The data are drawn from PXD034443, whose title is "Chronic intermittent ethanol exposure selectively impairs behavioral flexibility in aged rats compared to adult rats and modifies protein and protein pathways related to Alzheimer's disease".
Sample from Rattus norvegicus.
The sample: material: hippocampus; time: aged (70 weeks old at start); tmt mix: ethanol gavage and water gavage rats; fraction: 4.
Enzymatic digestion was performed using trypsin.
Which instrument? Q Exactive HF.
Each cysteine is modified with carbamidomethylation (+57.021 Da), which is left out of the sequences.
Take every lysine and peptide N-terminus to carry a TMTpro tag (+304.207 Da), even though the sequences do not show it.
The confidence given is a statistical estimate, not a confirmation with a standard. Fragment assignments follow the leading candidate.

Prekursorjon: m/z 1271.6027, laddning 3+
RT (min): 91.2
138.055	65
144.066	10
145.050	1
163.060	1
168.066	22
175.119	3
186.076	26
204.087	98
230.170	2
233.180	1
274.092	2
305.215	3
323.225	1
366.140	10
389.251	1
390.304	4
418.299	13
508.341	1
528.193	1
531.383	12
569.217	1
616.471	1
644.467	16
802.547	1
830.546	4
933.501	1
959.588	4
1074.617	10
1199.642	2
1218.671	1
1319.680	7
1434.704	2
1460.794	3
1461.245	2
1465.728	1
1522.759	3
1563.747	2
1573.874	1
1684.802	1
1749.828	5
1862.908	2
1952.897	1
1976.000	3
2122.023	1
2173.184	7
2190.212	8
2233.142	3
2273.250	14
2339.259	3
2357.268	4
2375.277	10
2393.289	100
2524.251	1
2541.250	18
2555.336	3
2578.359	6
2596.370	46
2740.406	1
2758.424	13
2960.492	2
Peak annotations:
| m/z | ion |
|---|---|
| 138.055 | HexNAc fragment |
| 144.066 | HexNAc fragment |
| 168.066 | HexNAc-2H2O |
| 175.119 | y1 |
| 186.076 | HexNAc-H2O |
| 204.087 | HexNAc |
| 305.215 | cleaved tag |
| 366.140 | HexHexNAc |
| 389.251 | y3 |
| 390.304 | a1 |
| 418.299 | b1 |
| 528.193 | Hex2HexNAc |
| 531.383 | b2 |
| 616.471 | a3 |
| 644.467 | b3 |
| 802.547 | a4 |
| 830.546 | b4 |
| 959.588 | b5 |
| 1074.617 | b6 |
| 1218.671 | b8 |
| 1460.794 | b10 |
| 1573.874 | b11 |
| 2190.212 | Y0 |
| 2393.289 | Y1 |
| 2596.370 | Y2 |
| 2758.424 | Y3 |
First choice: ILIWEDGSLEINN[Glycan:HexNAc4Hex5]ITR (strong)
Chemical formula: C154[13C]7H263N27[15N]2O75 | Error: +0.8 ppm | Organism: Rattus norvegicus | Measured neutral mass: 3811.786 Da | Order taken from the database: G7-S8, L9-E10, I14-T15